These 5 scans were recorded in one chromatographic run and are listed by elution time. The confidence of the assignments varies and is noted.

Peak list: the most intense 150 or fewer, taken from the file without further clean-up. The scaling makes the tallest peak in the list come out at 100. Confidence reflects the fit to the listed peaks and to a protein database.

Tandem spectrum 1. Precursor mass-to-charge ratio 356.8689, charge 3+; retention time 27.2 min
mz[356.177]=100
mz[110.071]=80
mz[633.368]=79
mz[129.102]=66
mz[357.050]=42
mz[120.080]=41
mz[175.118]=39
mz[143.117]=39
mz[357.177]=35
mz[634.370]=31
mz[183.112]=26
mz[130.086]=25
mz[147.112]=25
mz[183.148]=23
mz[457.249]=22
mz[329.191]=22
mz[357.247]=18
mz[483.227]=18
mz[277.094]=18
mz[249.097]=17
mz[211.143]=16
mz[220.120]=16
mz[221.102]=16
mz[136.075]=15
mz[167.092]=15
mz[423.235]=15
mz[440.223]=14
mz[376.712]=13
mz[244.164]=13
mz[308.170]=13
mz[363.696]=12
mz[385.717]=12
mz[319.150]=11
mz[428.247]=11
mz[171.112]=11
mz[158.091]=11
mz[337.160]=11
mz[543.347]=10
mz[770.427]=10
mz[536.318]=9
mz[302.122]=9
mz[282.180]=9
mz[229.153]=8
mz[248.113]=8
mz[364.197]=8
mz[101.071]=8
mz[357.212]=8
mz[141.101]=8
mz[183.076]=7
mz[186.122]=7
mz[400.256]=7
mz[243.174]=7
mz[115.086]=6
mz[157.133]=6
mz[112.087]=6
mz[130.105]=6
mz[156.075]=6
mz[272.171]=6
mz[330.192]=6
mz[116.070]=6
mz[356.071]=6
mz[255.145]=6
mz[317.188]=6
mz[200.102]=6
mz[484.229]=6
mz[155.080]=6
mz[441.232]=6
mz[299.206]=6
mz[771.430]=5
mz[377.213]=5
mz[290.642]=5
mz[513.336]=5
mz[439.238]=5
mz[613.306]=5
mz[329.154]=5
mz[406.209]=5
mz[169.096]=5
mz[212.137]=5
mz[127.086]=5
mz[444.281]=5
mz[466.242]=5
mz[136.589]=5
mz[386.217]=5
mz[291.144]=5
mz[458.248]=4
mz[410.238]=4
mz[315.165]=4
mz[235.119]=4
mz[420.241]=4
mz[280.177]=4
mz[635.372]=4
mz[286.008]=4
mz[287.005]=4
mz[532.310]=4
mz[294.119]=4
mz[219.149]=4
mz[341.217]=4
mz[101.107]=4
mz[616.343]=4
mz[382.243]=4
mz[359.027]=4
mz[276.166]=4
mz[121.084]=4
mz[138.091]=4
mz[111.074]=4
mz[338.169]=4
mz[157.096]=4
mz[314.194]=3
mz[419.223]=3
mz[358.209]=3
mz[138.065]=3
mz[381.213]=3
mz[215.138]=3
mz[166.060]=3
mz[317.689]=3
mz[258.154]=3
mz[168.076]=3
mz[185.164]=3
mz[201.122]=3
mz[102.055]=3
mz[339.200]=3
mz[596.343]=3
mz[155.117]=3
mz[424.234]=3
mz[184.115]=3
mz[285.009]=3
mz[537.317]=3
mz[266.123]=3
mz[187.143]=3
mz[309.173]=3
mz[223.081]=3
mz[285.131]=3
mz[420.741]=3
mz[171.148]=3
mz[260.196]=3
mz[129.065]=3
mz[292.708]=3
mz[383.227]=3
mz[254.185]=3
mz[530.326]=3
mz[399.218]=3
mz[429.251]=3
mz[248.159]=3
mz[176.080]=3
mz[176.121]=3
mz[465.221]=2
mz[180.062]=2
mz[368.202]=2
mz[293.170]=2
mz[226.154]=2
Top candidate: VAQHPIFTR, secure
Modifications: none
Marked peaks: 101.071 is imm(Q); 110.071 is imm(H); 111.074 is imm(H) isotope; 112.087 is imm(R-NH3); 120.080 is imm(F); 121.084 is imm(F) isotope; 143.117 is a2; 158.091 is y1-NH3; 171.112 is b2; 175.118 is y1; 176.121 is y1 isotope; 258.154 is y2-H2O; 276.166 is y2; 317.188 is y5^2; 317.689 is y5^2 isotope; 337.160 is int. AQH; 358.209 is int. PIF; 376.712 is y6-H2O^2; 377.213 is y6-H2O^2 isotope; 385.717 is y6^2; 386.217 is y6^2 isotope; 406.209 is y3-NH3; 423.235 is y3; 441.232 is y7-NH3^2; 536.318 is y4; 537.317 is y4 isotope; 616.343 is y5-NH3; 633.368 is y5; 634.370 is y5 isotope; 635.372 is y5 2nd isotope; 770.427 is y6; 771.430 is y6 isotope

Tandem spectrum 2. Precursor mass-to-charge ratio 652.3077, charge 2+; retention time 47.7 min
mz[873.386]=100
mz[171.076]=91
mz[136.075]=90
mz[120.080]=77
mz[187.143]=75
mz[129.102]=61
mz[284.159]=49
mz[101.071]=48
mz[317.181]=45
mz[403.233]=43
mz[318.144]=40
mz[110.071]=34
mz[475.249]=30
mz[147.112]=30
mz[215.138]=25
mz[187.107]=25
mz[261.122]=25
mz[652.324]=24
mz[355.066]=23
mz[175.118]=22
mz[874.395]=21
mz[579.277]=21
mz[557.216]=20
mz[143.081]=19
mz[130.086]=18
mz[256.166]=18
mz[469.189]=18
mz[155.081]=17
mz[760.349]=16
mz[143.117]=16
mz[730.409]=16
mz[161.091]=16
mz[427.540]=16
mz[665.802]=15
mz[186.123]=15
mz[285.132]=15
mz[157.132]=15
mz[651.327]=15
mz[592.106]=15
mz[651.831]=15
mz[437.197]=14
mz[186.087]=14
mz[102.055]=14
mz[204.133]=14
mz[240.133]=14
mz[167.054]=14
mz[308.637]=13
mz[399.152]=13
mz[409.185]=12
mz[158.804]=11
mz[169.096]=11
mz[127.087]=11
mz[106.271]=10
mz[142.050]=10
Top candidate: no peptide assigned

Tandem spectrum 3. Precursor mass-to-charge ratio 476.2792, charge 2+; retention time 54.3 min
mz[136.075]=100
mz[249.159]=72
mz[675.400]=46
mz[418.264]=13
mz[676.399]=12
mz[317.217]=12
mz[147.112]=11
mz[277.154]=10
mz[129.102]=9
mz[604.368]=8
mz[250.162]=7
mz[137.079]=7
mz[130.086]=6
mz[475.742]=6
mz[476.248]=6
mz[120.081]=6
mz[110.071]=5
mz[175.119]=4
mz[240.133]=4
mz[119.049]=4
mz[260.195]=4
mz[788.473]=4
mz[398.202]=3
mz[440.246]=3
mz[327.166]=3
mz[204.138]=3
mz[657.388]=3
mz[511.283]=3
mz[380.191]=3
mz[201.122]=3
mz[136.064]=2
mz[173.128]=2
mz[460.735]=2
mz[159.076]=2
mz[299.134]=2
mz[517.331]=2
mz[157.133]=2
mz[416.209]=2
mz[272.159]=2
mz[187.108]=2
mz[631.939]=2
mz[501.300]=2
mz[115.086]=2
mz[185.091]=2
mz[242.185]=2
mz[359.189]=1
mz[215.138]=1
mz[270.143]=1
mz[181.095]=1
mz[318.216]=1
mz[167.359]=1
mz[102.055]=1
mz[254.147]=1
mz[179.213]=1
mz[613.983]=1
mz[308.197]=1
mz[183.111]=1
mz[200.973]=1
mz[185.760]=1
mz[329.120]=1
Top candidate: YLLSNTIK, uncertain
Marked peaks: 129.102 is y1-H2O; 130.086 is y1-NH3; 136.075 is imm(Y); 137.079 is imm(Y) isotope; 147.112 is y1; 173.128 is int. LS-CO; 183.111 is int. LS-H2O; 201.122 is int. LS; 215.138 is int. TI; 242.185 is y2-H2O; 249.159 is a2; 250.162 is a2 isotope; 260.195 is y2; 277.154 is b2; 416.209 is int. LSNT; 657.388 is y6-H2O; 675.400 is y6; 676.399 is y6 isotope

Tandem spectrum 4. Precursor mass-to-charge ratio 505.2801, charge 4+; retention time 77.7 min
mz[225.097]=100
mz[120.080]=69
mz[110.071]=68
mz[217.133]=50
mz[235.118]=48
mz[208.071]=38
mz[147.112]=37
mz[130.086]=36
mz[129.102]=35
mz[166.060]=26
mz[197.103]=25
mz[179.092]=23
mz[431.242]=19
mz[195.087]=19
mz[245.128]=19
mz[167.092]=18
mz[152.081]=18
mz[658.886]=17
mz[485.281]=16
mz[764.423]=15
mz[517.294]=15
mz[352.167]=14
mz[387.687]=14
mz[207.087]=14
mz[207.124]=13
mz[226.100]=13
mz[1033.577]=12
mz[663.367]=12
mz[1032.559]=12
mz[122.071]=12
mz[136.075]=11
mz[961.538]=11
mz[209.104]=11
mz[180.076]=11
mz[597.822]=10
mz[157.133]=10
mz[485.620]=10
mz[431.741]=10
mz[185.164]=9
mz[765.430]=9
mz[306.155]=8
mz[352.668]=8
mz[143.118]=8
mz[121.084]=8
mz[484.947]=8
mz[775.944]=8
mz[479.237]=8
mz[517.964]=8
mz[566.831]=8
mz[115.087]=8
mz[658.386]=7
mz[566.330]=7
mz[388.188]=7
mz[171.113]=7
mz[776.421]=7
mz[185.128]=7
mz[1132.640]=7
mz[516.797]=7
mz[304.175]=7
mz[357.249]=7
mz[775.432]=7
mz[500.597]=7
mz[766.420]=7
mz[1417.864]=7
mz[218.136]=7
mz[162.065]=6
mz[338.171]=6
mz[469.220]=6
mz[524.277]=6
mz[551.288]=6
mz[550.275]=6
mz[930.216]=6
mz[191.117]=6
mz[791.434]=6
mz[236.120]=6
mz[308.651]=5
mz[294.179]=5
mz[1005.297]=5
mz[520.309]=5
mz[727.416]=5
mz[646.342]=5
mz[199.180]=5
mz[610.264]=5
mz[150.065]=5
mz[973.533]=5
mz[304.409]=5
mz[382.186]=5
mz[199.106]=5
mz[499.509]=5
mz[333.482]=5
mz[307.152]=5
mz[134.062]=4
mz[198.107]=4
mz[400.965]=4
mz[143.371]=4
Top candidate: unidentified

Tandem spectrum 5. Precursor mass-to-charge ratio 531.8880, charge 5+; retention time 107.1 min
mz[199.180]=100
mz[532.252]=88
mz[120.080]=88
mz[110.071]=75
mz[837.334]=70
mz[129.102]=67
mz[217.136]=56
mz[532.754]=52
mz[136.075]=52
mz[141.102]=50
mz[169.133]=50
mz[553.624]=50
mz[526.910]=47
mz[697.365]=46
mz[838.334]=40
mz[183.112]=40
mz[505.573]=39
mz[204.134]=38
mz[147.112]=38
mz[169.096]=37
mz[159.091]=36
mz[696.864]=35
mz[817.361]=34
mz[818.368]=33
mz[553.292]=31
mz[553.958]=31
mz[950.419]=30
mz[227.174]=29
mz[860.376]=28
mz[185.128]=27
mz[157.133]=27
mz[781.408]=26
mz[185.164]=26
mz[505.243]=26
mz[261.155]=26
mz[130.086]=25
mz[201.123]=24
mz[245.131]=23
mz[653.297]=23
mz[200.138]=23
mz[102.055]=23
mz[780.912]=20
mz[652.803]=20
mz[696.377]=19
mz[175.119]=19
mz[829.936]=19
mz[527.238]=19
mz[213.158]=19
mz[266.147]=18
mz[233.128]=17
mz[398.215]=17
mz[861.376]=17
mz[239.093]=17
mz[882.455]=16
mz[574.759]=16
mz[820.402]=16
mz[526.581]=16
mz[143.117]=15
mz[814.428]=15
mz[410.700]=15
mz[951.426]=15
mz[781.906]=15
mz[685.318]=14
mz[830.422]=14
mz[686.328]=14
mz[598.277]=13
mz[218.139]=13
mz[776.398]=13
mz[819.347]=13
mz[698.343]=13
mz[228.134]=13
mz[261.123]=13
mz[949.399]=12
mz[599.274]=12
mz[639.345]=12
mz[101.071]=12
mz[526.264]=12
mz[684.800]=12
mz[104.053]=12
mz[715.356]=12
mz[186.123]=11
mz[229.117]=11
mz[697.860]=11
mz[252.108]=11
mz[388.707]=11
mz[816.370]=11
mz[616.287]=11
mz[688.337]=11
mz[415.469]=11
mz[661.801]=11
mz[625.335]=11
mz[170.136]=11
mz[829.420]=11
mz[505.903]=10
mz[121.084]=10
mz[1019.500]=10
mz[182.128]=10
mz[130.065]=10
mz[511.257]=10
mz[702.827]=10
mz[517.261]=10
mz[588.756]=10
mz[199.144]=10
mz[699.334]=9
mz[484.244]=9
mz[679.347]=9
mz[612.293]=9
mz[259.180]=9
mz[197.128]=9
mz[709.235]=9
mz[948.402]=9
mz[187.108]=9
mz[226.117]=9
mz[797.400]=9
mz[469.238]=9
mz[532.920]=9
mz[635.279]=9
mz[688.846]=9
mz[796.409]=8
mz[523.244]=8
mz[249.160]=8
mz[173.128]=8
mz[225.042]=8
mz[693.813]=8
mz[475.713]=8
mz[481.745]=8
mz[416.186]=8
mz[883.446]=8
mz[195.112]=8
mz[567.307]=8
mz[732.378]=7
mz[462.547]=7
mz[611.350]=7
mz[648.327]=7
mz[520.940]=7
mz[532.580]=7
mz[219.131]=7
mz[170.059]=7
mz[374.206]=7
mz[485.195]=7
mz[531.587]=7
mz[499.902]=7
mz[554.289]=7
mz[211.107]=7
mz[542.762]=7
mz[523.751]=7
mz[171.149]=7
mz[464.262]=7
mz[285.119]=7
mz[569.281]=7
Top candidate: unidentified

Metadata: enzyme=trypsin. MS2 spectra: HCD, acquired on Q Exactive.